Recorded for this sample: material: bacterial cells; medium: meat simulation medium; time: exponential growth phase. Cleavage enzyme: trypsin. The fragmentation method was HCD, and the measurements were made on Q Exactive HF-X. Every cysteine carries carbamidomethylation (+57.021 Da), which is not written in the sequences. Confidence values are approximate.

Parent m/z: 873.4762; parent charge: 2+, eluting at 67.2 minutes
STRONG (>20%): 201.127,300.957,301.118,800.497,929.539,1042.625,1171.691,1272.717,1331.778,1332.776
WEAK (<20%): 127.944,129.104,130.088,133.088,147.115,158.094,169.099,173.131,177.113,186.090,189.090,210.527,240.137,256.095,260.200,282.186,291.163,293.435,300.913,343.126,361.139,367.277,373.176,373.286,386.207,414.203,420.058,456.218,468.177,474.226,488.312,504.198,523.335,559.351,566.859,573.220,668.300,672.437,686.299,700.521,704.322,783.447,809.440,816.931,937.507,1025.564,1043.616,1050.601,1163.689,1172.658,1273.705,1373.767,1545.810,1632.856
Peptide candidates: {"ISGN(+0.98)TTELEQLADLLK": 0.99}
Modified residues: deamidation on N4; Monoisotopic mass: 1744.9095 Da; Share of listed intensity explained: 40%; Backbone bonds with an ion: 13 of 15; Protein match: N-acetyltransferase domain-containing protein (CKN69_01220, A0A7Z8G5A2); Protein positions: 369-384; Taxon: Carnobacterium divergens; Neutral mass: 1744.938 Da; Order taken from the database: G3-N4, T6-E7
Annotation: 129.104 = y1-18, 130.088 = y1-17, 147.115 = y1, 173.131 = a2, 201.127 = b2, 240.137 = b3-18, 260.200 = y2, 361.139 = int(SGN(+0.98)T), 373.176 = b4, 373.286 = y3, 456.218 = b5-18, 474.226 = b5, 488.312 = y4, 559.351 = y5, 672.437 = y6, 704.322 = b7, 800.497 = y7, 816.931 = y15(2+), 929.539 = y8, 1042.625 = y9, 1272.717 = y11, 1373.767 = y12, 1545.810 = y14, 1632.856 = y15